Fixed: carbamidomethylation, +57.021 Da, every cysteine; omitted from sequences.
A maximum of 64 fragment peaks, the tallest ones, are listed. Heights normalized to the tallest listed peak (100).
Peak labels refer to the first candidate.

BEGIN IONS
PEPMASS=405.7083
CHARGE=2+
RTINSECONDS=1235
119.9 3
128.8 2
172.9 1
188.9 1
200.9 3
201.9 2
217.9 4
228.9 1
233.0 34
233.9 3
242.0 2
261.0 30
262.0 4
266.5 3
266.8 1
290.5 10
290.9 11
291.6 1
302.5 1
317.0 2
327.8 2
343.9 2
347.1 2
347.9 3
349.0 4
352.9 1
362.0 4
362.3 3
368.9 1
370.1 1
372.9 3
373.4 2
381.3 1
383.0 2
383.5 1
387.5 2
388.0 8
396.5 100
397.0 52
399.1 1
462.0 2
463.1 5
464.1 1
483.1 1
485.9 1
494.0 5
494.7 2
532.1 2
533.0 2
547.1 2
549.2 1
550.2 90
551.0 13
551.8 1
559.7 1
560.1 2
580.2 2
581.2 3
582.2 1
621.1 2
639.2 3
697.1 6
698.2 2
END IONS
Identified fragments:
Imm-F 119.9
a2 233.0
b2 261.0
y2 262.0
y3 349.0
p-H2O 2+ 396.5
y4 463.1
y4 isotope 464.1
y5 550.2
y5 isotope 551.0
y6 697.1
y6 isotope 698.2
Top hit: LFSNSSR
Confidence: very strong
Modified residues: none | Mass error: -1.4 ppm | Matched intensity: 62% | Cleavages seen: 5 of 6 | Neutral mass: 809.402 Da

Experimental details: In terms of species, the sample is from Rhizobium cf. leguminosarum. Experimental condition: material: whole cell lysate; treatment: sulfoquinovose. The digesting enzyme was trypsin. The peptide ions were fragmented by CID; the mass spectrometer was LTQ Orbitrap Elite. Fragment masses are of low resolution, good to about 0.5 m/z.